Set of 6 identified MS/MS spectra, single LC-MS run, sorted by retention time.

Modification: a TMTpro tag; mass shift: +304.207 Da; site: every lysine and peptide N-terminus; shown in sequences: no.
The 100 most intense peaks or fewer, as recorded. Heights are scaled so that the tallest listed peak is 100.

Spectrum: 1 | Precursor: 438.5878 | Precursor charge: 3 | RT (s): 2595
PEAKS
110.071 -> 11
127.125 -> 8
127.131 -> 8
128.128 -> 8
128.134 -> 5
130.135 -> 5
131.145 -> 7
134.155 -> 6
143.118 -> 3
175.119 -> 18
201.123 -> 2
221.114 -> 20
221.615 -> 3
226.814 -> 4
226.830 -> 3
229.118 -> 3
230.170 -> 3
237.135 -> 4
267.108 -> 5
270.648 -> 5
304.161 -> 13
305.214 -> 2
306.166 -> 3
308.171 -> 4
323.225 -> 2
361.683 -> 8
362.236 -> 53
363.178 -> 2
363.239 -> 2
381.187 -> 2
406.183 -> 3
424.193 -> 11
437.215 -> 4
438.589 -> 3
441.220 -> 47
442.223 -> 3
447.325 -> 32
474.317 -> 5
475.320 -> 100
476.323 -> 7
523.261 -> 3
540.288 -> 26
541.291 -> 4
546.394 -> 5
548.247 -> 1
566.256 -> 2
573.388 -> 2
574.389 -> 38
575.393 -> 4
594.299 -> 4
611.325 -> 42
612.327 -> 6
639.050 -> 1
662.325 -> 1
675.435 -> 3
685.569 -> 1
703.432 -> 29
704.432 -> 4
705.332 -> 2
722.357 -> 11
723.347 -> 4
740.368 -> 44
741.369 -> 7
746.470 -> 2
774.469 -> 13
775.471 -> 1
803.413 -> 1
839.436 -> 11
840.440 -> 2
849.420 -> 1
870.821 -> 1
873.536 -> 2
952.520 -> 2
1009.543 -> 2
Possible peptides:
1. GIVEAVHER: near certain, 99%
Intensity explained: 94%
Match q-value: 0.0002
Peak identities: Imm-H (110.071), reporter (127.125), reporter (127.131), reporter (128.128), reporter (128.134), reporter (130.135), reporter (131.145), reporter (134.155), y(1) (175.119), int(VE-CO) (201.123), y(3)++ (221.114), y(3)++ isotope (221.615), int(VE) (229.118), int(VH) (237.135), int(HE) (267.108), y(4)++ (270.648), y(2) (304.161), intact tag (305.214), y(5)++ (306.166), int(AVH) (308.171), y(6)-H2O++ (361.683), b(1) (362.236), b(1) isotope (363.239), y(3)-NH3 (424.193), int(EAVH) (437.215), precursor+++ (438.589), y(3) (441.220), y(3) isotope (442.223), a(2) (447.325), b(2) (475.320), b(2) isotope (476.323), y(4)-NH3 (523.261), y(4) (540.288), y(4) isotope (541.291), a(3) (546.394), b(3) (574.389), b(3) isotope (575.393), y(5)-NH3 (594.299), y(5) (611.325), y(5) isotope (612.327), a(4) (675.435), b(4) (703.432), b(4) isotope (704.432), y(6)-H2O (722.357), y(6)-NH3 (723.347), y(6) (740.368), y(6) isotope (741.369), a(5) (746.470), b(5) (774.469), b(5) isotope (775.471), y(7) (839.436), y(7) isotope (840.440), b(6) (873.536), y(8) (952.520)

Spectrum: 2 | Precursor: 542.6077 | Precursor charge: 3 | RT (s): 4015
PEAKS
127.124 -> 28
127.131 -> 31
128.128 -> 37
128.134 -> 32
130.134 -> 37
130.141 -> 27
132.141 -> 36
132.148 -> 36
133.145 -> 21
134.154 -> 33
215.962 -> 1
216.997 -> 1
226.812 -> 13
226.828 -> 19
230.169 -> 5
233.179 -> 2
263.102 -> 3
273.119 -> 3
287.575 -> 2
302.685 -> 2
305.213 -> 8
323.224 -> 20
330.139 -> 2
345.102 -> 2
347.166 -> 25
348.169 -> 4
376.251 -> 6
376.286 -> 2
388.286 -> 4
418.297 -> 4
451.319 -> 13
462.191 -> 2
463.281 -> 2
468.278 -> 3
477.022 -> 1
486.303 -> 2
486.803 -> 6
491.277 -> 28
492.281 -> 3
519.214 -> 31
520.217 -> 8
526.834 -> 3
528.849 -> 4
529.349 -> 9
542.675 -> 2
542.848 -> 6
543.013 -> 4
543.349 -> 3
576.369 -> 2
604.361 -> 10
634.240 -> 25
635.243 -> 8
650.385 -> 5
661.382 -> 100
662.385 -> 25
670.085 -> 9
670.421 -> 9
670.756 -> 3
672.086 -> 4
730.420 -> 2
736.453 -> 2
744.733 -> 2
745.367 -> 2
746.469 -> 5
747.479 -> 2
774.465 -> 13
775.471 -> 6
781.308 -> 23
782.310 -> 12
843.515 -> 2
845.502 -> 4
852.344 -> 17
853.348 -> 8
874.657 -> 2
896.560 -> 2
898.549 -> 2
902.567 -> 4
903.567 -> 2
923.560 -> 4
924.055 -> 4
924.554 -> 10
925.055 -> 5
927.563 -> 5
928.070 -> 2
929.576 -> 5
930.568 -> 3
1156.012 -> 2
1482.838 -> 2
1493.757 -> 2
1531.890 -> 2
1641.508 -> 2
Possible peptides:
1. ADLGIAFDGDGDR: near certain, 99%
Intensity explained: 75%
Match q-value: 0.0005
Peak identities: reporter (127.124), reporter (127.131), reporter (128.128), reporter (128.134), reporter (130.134), reporter (130.141), reporter (132.141), reporter (132.148), reporter (133.145), reporter (134.154), int(FD) (263.102), y(2)-NH3 (273.119), intact tag (305.213), y(3)-NH3 (330.139), int(DGDG) (345.102), y(3) (347.166), y(3) isotope (348.169), b(1) (376.251), y(4) (462.191), a(2) (463.281), b(2) (491.277), b(2) isotope (492.281), y(5) (519.214), y(5) isotope (520.217), a(3) (576.369), b(3) (604.361), y(6) (634.240), y(6) isotope (635.243), b(4) (661.382), b(4) isotope (662.385), a(5) (746.469), a(5) isotope (747.479), b(5) (774.465), b(5) isotope (775.471), y(7) (781.308), y(7) isotope (782.310), b(6) (845.502), y(8) (852.344), y(8) isotope (853.348)

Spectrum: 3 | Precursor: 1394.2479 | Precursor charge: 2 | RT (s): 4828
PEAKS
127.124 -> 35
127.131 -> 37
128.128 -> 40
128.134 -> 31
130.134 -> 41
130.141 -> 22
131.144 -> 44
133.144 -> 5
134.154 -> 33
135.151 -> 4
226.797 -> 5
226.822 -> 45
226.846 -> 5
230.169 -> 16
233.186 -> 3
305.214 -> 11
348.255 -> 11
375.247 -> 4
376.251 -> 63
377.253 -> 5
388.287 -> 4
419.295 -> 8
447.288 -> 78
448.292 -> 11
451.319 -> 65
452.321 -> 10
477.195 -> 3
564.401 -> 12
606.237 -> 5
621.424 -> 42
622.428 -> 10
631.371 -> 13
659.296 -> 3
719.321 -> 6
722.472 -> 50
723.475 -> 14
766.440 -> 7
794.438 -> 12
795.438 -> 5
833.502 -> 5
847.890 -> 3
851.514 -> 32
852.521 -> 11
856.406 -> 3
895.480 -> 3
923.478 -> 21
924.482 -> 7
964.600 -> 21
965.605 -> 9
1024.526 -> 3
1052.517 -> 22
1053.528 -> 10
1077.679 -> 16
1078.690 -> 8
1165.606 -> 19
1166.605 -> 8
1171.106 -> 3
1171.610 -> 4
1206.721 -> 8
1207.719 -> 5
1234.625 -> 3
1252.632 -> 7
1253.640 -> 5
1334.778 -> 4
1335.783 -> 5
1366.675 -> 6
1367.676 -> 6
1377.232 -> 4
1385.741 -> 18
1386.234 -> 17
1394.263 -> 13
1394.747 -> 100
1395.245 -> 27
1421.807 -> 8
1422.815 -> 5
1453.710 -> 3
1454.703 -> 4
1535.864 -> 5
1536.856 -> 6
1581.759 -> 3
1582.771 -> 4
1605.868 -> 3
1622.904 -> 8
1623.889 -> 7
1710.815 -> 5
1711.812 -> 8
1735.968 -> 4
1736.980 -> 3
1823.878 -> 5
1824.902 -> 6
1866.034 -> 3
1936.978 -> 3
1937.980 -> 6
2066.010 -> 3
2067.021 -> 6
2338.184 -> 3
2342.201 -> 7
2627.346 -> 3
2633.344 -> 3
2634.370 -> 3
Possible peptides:
1. AAPSYEELSNSQELLETGIK: near certain, 99%
Intensity explained: 80%
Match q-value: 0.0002
Peak identities: reporter (127.124), reporter (127.131), reporter (128.128), reporter (128.134), reporter (130.134), reporter (130.141), reporter (131.144), reporter (133.144), reporter (134.154), reporter (135.151), intact tag (305.214), a(1) (348.255), b(1) (376.251), b(1) isotope (377.253), a(2) (419.295), b(2) (447.288), b(2) isotope (448.292), y(1) (451.319), y(1) isotope (452.321), int(PSYE) (477.195), y(2) (564.401), int(PSYEE) (606.237), y(3) (621.424), y(3) isotope (622.428), b(4) (631.371), int(PSYEEL) (719.321), y(4) (722.472), y(4) isotope (723.475), a(5) (766.440), b(5) (794.438), b(5) isotope (795.438), y(5)-H2O (833.502), y(5) (851.514), y(5) isotope (852.521), a(6) (895.480), b(6) (923.478), b(6) isotope (924.482), y(6) (964.600), y(6) isotope (965.605), a(7) (1024.526), b(7) (1052.517), b(7) isotope (1053.528), y(7) (1077.679), y(7) isotope (1078.690), b(8) (1165.606), b(8) isotope (1166.605), y(18)++ (1171.106), y(18)++ isotope (1171.610), y(8) (1206.721), y(8) isotope (1207.719), b(9)-H2O (1234.625), b(9) (1252.632), b(9) isotope (1253.640), y(9) (1334.778), y(9) isotope (1335.783), b(10) (1366.675), b(10) isotope (1367.676), precursor-NH3++ (1385.741), precursor-NH3++ isotope (1386.234), y(10) (1421.807), y(10) isotope (1422.815), b(11) (1453.710), b(11) isotope (1454.703), y(11) (1535.864), y(11) isotope (1536.856), b(12) (1581.759), b(12) isotope (1582.771), y(12)-NH3 (1605.868), y(12) (1622.904), b(13) (1710.815), b(13) isotope (1711.812), y(13) (1735.968), y(13) isotope (1736.980), b(14) (1823.878), b(15) (1936.978), b(15) isotope (1937.980), b(16) (2066.010), b(16) isotope (2067.021)

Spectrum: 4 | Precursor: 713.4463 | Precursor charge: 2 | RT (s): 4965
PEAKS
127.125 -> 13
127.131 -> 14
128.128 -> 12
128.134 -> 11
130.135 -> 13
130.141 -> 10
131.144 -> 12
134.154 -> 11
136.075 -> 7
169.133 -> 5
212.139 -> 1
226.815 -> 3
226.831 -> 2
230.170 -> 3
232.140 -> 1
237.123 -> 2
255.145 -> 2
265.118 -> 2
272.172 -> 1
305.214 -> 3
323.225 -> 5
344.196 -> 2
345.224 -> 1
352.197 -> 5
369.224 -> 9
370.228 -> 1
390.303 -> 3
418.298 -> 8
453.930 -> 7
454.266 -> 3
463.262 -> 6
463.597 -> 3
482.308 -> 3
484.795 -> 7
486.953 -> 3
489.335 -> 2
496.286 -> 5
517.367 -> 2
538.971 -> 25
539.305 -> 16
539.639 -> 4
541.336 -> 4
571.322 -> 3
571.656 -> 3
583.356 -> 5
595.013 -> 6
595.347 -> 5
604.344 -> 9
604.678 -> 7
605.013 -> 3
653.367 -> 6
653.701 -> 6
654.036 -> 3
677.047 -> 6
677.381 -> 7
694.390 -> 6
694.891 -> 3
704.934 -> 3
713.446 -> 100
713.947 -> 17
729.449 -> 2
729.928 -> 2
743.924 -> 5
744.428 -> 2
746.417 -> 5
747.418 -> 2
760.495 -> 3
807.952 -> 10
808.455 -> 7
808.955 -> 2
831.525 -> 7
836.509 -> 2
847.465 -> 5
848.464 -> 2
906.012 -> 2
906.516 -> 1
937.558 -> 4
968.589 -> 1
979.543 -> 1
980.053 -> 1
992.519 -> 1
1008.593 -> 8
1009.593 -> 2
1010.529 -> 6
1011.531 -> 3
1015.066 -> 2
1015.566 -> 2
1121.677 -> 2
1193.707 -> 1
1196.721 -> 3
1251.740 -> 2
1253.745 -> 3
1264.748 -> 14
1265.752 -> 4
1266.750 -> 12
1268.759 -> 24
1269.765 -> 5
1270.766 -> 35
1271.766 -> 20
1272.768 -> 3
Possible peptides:
1. LATAVAHLIGR: near certain, 99%
Intensity explained: 42%
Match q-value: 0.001
Peak identities: reporter (127.125), reporter (127.131), reporter (128.128), reporter (128.134), reporter (130.135), reporter (130.141), reporter (131.144), reporter (134.154), y(2) (232.140), intact tag (305.214), y(3) (345.224), a(1) (390.303), b(1) (418.298), b(7)++ (484.795), b(2) (489.335), y(10)-NH3++ (496.286), b(8)++ (541.336), precursor-NH3++ (704.934), precursor++ (713.446), precursor++ isotope (713.947), b(5) (760.495), b(6) (831.525), y(8) (836.509), y(9) (937.558), b(7) (968.589), y(10) (1008.593), y(10) isotope (1009.593)

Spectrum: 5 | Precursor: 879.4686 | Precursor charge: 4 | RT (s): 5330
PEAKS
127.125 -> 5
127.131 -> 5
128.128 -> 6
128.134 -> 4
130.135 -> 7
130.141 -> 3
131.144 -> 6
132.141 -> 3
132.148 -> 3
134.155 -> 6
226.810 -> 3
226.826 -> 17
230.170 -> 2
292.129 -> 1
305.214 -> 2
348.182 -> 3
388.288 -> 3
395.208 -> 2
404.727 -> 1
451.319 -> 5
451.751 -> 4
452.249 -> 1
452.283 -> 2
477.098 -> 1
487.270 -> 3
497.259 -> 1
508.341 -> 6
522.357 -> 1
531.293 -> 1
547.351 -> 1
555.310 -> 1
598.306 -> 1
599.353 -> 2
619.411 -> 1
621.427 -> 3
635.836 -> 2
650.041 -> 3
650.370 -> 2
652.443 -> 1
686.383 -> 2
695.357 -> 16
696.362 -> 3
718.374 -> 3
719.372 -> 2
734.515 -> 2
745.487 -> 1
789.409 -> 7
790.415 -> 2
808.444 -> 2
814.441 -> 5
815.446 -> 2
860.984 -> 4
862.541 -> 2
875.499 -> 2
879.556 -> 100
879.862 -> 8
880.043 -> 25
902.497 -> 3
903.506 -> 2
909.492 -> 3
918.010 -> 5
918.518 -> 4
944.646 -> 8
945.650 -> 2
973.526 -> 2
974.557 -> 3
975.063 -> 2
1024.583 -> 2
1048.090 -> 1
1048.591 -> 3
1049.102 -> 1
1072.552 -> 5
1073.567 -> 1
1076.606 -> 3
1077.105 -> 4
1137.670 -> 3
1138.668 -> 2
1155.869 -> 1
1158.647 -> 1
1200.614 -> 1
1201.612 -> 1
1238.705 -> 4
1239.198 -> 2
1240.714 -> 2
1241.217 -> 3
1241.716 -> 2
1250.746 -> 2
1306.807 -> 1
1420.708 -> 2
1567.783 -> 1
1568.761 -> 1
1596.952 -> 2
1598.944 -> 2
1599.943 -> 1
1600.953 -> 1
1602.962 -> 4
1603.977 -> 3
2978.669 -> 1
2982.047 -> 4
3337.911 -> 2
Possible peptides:
1. SYYALAESVKNIFGYQYTIPTHQGR: near certain, 99%
Intensity explained: 35%
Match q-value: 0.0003
Peak identities: reporter (127.125), reporter (127.131), reporter (128.128), reporter (128.134), reporter (130.135), reporter (130.141), reporter (131.144), reporter (132.141), reporter (132.148), reporter (134.155), intact tag (305.214), y(6)++ (348.182), y(7)++ (404.727), y(4) (497.259), b(2) (555.310), y(5) (598.306), int(SVK) (619.411), y(6) (695.357), y(6) isotope (696.362), b(3) (718.374), b(3) isotope (719.372), b(4) (789.409), b(4) isotope (790.415), y(7) (808.444), b(10)++ (860.984), b(5) (902.497), b(5) isotope (903.506), y(8) (909.492), b(11)++ (918.010), b(11)++ isotope (918.518), b(6) (973.526), b(12)++ (974.557), b(12)++ isotope (975.063), b(13)++ (1048.090), b(13)++ isotope (1048.591), y(9) (1072.552), b(14)++ (1076.606), b(14)++ isotope (1077.105), y(10) (1200.614), y(10) isotope (1201.612), y(12) (1420.708), y(13) (1567.783)
Probable second peptide in the scan: FFSQPLLLGK [z=2] - y(1) (451.319), y(2) (508.341), b(2) (599.353), y(3) (621.427), b(3) (686.383), y(4) (734.515), b(4) (814.441), y(6) (944.646), b(6) (1024.583), b(7) (1137.670), b(8) (1250.746), y(9) (1306.807)

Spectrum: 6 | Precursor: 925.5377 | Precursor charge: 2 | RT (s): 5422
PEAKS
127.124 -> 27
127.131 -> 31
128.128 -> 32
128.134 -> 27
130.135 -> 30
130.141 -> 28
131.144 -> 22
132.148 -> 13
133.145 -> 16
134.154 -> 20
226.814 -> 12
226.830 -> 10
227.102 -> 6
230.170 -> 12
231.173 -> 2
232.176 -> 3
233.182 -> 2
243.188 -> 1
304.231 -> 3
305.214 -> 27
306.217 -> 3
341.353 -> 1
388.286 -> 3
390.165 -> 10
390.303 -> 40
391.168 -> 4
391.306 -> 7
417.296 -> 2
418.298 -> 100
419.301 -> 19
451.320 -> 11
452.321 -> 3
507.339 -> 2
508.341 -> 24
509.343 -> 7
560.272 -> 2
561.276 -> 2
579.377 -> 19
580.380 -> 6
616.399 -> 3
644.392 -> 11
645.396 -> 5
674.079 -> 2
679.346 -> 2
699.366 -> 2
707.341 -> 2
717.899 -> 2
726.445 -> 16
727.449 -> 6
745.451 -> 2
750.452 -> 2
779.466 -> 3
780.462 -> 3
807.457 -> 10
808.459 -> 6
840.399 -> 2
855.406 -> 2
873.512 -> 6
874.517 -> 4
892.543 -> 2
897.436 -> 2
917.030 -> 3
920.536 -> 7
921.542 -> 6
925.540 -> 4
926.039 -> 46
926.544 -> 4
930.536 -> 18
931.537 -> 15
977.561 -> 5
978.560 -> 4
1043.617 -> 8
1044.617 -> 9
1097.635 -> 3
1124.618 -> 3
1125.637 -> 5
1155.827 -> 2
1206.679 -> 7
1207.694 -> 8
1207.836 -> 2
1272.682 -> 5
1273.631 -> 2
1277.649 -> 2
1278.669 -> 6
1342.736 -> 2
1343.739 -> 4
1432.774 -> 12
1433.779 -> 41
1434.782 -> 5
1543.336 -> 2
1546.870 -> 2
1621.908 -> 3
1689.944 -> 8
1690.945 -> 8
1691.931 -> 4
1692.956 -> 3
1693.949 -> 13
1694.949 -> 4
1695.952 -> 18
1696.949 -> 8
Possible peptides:
1. LPEYLGFFAGK: near certain, 99%
Intensity explained: 72%
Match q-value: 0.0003
Peak identities: reporter (127.124), reporter (127.131), reporter (128.128), reporter (128.134), reporter (130.135), reporter (130.141), reporter (131.144), reporter (132.148), reporter (133.145), reporter (134.154), int(PE) (227.102), intact tag (305.214), intact tag isotope (306.217), int(PEY) (390.165), a(1) (390.303), int(PEY) isotope (391.168), a(1) isotope (391.306), b(1) (418.298), b(1) isotope (419.301), y(1) (451.320), y(1) isotope (452.321), y(2) (508.341), y(2) isotope (509.343), int(PEYLG) (560.272), y(3) (579.377), y(3) isotope (580.380), a(3) (616.399), b(3) (644.392), b(3) isotope (645.396), int(PEYLGF) (707.341), y(4) (726.445), y(4) isotope (727.449), a(4) (779.466), b(4) (807.457), b(4) isotope (808.459), y(5) (873.512), y(5) isotope (874.517), a(5) (892.543), precursor-NH3++ (917.030), b(5) (920.536), b(5) isotope (921.542), precursor++ (925.540), y(6) (930.536), y(6) isotope (931.537), b(6) (977.561), b(6) isotope (978.560), y(7) (1043.617), y(7) isotope (1044.617), b(7) (1124.618), y(8) (1206.679), b(9) (1342.736), y(10) (1432.774)

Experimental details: Protease used: trypsin. Which instrument? Orbitrap Fusion Lumos.